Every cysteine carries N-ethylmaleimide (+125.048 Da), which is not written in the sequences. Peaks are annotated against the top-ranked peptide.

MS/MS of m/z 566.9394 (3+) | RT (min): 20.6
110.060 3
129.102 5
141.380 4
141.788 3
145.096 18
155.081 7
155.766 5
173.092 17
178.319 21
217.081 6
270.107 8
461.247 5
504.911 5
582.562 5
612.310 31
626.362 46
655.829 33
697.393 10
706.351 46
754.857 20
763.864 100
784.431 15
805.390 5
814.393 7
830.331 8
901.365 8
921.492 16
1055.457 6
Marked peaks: [(145.096, "a2"), (155.081, "b2-H2O"), (173.092, "b2"), (217.081, "TD internal"), (270.107, "b3-H2O"), (461.247, "y9 2+"), (612.310, "y12 2+"), (626.362, "y6"), (655.829, "y13 2+"), (697.393, "y7"), (706.351, "y14 2+"), (754.857, "y15-H2O 2+"), (763.864, "y15 2+"), (784.431, "y8"), (805.390, "y16-H2O 2+"), (814.393, "y16 2+"), (921.492, "y9"), (1055.457, "b11-H2O")]
Top hit: ATDTSSSQHSAPGPSIR
Certainty: 99%
PTMs: none
Molecular formula: C68H111N23O28
Monoisotopic mass: 1697.7969 Da
Error: -0.3 ppm
Residues the ladder does not order: S6-Q8, P12-R17

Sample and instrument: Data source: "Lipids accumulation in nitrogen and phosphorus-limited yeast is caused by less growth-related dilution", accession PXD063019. The study covers Yarrowia lipolytica and Rhodotorula toruloides. Sample conditions: strain: IFO0880; material: cells; method: label-free data-dependent acquisition, Orbitrap Fusion Lumos. The peptides come from proteins digested with trypsin. Fragmentation mode: HCD.